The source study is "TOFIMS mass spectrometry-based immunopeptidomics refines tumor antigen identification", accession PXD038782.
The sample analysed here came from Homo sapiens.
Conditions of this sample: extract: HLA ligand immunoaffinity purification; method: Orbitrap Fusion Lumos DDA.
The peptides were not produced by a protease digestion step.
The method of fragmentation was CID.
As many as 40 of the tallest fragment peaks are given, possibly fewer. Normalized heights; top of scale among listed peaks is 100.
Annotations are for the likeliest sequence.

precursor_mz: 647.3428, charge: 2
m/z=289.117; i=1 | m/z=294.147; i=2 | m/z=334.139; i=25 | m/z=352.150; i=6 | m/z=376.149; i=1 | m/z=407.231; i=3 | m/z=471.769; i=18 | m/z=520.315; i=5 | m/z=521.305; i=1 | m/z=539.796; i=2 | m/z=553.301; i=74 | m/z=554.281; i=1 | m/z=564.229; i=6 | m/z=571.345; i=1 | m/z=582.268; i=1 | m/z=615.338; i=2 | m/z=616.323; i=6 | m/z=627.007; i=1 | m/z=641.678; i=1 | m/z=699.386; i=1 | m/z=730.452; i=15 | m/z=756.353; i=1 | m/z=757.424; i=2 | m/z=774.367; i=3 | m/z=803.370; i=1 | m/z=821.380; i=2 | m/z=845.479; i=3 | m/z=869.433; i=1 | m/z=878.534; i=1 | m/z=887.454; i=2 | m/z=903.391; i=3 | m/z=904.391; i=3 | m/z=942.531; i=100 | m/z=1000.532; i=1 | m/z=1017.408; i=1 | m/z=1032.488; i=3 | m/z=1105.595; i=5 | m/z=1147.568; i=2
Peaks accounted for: 294.147 (y2); 407.231 (y3); 520.315 (y4); 730.452 (y6); 845.479 (y7); 942.531 (y8); 471.769 (y8^2); 1105.595 (y9); 553.301 (y9^2); 352.150 (b3); 564.229 (b5); 774.367 (b7); 887.454 (b8); 1000.532 (b9); 1147.568 (b10); 878.534 (y8-CH4SO); 521.305 (y9-CH4SO^2); 334.139 (b3-H2O); 756.353 (b7-H2O); 869.433 (b8-H2O); 615.338 (precursor-CH4SO^2); 376.149 (YPD internal)
Peptide: TSYPDPILLM[+15.9949]K
Probability: 0.99
Lower-ranked matches: none
Molecular formula: C59H96N12O18S
Calculated monoisotopic mass: 1292.6686 Da
Explained intensity: 90%
From protein: Tumor necrosis factor ligand superfamily member 10 (TNFSF10, P50591)
Position in protein: 214-224
Precursor neutral mass: 1292.671 Da